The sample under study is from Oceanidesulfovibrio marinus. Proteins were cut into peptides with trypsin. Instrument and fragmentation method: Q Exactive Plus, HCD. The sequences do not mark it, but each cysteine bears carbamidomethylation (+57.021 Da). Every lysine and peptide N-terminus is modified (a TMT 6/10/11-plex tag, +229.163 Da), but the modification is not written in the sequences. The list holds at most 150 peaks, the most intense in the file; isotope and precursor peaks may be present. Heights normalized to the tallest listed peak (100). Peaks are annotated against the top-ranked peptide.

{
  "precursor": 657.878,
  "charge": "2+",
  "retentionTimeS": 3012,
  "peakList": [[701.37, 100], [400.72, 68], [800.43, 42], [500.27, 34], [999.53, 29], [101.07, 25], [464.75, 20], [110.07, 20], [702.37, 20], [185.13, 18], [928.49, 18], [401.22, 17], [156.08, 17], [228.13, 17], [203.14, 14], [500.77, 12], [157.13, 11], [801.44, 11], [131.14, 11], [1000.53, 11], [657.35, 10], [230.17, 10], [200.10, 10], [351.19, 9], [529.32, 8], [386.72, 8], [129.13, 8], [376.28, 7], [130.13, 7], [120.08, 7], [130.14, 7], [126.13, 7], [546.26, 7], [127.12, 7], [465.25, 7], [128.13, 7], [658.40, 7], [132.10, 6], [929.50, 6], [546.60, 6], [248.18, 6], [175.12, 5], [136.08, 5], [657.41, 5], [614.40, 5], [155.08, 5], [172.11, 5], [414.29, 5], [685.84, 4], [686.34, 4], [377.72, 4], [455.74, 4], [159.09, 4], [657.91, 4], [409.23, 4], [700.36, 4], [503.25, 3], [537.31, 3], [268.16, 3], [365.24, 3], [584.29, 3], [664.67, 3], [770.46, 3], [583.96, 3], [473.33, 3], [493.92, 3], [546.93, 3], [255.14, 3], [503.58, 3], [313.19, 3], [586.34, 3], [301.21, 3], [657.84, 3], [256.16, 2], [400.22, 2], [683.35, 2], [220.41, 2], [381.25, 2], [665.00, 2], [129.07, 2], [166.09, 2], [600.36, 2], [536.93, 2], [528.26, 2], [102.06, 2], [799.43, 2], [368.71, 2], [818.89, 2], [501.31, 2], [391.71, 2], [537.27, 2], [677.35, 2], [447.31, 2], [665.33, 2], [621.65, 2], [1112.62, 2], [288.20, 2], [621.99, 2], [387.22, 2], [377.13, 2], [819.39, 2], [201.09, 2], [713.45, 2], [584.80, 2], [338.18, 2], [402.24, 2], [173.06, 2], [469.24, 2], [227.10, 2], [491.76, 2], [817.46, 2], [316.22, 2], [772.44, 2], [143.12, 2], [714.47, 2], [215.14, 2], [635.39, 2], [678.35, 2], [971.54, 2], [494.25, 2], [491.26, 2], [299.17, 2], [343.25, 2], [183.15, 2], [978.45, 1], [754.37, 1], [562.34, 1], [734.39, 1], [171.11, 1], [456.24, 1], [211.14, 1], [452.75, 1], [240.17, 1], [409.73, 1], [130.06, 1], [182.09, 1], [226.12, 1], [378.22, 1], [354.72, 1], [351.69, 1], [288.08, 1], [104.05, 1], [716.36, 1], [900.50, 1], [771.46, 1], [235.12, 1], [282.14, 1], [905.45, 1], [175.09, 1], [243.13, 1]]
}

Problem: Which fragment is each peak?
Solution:
  132.10 y1 +L
  203.14 y2 +A
  316.22 y3 +L
  301.21 b1 +A
  414.29 b2 +L
  529.32 b3 +D
  586.34 b4 +G
  701.37 b5 +D
  800.43 b6 +V
  928.49 b7 +Q
  999.53 b8 +A
  1112.62 b9 +L
  185.13 y2-H2O
  683.35 b5-H2O
  772.44 a6
  900.50 a7
  971.54 a8
  256.16 internal-ALA
  288.08 internal-DGD
  299.17 internal-VQA
  313.19 internal-QAL
  101.07 imm. Q
  230.17 intact tag
  126.13 reporter ion
  127.12 reporter ion
  128.13 reporter ion
  129.13 reporter ion
  130.13 reporter ion
  130.14 reporter ion
  131.14 reporter ion
  702.37 b5 isotope
  801.44 b6 isotope
  929.50 b7 isotope
  1000.53 b8 isotope

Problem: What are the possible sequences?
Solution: ALDGDVQALAL
Match probability: 99%